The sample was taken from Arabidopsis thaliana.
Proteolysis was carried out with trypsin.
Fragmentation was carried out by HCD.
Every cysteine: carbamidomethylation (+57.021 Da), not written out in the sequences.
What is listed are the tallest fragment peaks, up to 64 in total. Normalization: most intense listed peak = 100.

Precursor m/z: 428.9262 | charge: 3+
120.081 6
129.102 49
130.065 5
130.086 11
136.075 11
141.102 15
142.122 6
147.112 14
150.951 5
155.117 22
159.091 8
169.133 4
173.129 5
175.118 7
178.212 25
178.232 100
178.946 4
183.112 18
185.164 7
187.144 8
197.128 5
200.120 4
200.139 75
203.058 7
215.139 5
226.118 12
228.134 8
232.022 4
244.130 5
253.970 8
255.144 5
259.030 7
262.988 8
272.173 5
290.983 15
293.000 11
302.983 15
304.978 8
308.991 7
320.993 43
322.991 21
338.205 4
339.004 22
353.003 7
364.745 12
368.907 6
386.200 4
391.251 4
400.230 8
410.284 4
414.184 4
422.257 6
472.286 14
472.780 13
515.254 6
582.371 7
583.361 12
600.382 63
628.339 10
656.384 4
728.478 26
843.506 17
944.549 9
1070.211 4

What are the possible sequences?
NILTDKPRVTK
Reliability: 0.99

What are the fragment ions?
y1-18	129.102
y1-17	130.086
y1	147.112
a2	200.139
b2	228.134
y6^2+	364.745
y7^2+	422.257
y8^2+	472.780
y5-18	582.371
y5-17	583.361
y5	600.382
y6	728.478
y7	843.506
y8	944.549

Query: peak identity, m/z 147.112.
Peak m/z 147.112 -> y1: the last residue (K), charge 1+.

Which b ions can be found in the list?
b2.